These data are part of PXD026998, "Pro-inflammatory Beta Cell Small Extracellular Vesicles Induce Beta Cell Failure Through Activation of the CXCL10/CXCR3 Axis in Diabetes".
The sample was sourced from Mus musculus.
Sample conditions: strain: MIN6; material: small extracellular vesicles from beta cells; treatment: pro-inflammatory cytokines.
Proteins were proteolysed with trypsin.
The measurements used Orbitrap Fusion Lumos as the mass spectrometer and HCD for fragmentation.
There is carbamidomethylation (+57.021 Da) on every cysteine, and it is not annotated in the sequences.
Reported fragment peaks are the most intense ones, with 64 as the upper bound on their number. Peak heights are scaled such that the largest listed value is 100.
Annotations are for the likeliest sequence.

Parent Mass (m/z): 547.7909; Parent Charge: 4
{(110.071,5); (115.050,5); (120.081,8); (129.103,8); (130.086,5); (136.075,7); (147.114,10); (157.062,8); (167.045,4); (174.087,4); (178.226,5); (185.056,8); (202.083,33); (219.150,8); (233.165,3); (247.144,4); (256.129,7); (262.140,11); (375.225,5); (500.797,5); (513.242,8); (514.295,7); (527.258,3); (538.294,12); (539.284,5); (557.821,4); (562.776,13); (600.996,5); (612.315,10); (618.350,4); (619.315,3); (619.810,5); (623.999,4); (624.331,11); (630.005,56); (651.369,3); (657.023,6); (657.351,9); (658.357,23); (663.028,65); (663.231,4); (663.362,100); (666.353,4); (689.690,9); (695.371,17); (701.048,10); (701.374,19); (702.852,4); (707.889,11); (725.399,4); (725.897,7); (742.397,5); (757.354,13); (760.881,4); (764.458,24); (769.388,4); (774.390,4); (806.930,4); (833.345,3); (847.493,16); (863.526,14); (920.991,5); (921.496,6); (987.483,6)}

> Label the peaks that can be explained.
mz,ion
147.11,y(1)
262.14,y(2)
375.23,y(3)
538.29,y(4)
651.37,y(5)
764.46,y(6)
863.53,y(7)
500.80,y(8)++
557.82,y(9)++
658.36,y(11)++
707.89,y(12)++
601.00,y(15)+++
630.01,y(16)+++
663.03,y(17)+++
701.05,y(18)+++
202.08,b(2)
769.39,b(14)++
129.10,y(1)-H2O
130.09,y(1)-NH3
185.06,b(2)-NH3
527.26,b(5)-NH3
757.35,b(7)-NH3
760.88,b(14)-NH3++
174.09,a(2)
110.07,Imm-H
136.08,Imm-Y
663.36,y(17)+++ isotope

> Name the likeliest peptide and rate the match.
SNVSRTEVSNNHVLIYLDK [0.99]

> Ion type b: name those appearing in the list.
b2 and b14.

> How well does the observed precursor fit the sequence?
A theoretical m/z of 547.7894 puts the error at +2.8 ppm.

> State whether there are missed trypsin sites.
missed=1; after R5.